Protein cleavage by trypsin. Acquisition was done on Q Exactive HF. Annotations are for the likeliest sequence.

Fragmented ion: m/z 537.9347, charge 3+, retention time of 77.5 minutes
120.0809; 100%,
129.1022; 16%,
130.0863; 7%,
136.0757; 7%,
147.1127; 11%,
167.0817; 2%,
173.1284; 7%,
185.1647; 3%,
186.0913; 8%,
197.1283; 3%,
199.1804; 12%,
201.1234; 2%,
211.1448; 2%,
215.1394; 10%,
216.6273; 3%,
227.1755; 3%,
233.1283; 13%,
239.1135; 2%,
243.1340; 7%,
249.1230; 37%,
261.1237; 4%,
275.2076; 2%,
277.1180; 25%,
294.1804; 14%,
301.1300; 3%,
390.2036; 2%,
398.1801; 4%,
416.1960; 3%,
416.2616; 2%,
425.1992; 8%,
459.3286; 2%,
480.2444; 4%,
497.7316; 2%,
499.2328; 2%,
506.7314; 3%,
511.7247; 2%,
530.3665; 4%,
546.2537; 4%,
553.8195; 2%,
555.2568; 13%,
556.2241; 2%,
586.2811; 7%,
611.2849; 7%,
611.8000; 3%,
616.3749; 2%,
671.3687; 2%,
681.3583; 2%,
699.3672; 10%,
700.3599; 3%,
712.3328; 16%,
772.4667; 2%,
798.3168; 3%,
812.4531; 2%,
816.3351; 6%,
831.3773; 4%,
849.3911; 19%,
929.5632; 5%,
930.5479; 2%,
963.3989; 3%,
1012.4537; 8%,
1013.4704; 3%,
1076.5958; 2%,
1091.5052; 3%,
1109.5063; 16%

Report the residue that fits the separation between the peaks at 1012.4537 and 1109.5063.
Observed difference: 97.0526. Matching residue: proline (P). Residue mass: 97.0528.

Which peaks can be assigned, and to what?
{"147.1127": "y(1) +K", "294.1804": "y(2) +F", "480.2444": "y(4) +GE", "611.2849": "y(5) +M", "712.3328": "y(6) +T", "849.3911": "y(7) +H", "425.1992": "y(7)^2", "1012.4537": "y(8) +Y", "506.7314": "y(8)^2", "1109.5063": "y(9) +P", "555.2568": "y(9)^2", "611.8000": "y(10)^2 +L", "277.1180": "b(2) +FE", "390.2036": "b(3) +I", "129.1022": "y(1)-H2O", "130.0863": "y(1)-NH3", "831.3773": "y(7)-H2O", "416.1960": "y(7)-H2O^2", "1091.5052": "y(9)-H2O", "546.2537": "y(9)-H2O^2", "586.2811": "b(10)-H2O^2", "249.1230": "a(2)", "199.1804": "internal-IL-CO", "211.1448": "internal-LP", "215.1394": "internal-EI-CO", "227.1755": "internal-IL", "233.1283": "internal-PY-CO", "239.1135": "internal-HT", "243.1340": "internal-EI", "261.1237": "internal-PY", "301.1300": "internal-YH", "398.1801": "internal-PYH", "499.2328": "internal-PYHT", "120.0809": "imm F", "136.0757": "imm Y"}

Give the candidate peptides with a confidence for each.
FEILPYHTMGEFK
Match probability: 0.99
Alternatives: n/a

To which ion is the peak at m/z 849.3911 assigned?
What appears at m/z 849.3911 is y(7), namely the last 7 residues (HTMGEFK), charge 1+.

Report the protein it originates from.
Pyruvate formate-lyase-activating enzyme (act, O68575), residues 209 to 221.

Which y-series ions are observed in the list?
y1, y2, y4, y5, y6, y7, y8, y9 and y10.